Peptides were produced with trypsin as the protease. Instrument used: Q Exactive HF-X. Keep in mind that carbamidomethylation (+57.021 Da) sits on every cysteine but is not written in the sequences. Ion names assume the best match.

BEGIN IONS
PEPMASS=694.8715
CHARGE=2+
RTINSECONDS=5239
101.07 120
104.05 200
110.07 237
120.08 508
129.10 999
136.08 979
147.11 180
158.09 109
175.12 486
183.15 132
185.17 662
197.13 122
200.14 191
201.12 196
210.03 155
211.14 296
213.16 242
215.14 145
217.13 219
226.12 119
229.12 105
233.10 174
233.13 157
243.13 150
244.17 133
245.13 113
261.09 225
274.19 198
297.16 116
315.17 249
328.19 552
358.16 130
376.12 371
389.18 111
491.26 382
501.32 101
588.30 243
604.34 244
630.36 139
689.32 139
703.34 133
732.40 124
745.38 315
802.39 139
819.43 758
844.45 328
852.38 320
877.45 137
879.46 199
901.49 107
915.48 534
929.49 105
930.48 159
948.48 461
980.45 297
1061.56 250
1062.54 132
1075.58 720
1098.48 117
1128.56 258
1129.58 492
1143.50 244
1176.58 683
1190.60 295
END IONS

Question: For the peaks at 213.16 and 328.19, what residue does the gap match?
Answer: The two peaks differ by 115.03; this matches aspartate (D), residue mass 115.03.

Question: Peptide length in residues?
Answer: 12 residues.

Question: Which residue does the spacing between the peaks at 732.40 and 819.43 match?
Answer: It works out to 87.03, which fits serine (S) (residue mass 87.03).

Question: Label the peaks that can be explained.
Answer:
- y1+, 175.12
- y4+, 491.26
- y5+, 604.34
- y6+, 732.40
- y7+, 819.43
- y8+, 948.48
- y9+, 1061.56
- y10+, 1176.58
- b2+, 213.16
- b3+, 328.19
- y1-NH3+, 158.09
- y8-H2O+, 930.48
- a2+, 185.17
- internal-DLE, 358.16
- imm. Q, 101.07

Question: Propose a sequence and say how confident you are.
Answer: LVDLESQLSQTR
ID confidence: high, 99%

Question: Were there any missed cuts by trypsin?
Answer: None present.

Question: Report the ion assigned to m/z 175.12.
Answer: m/z 175.12 = y1+; the last residue (R), charge 1+.

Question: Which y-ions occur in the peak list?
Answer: y1, y4, y5, y6, y7, y8, y9 and y10.

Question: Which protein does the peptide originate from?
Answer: Uncharacterized protein (DPMN_154409, A0A9D4JAC1, Dreissena polymorpha), residues 196 to 207.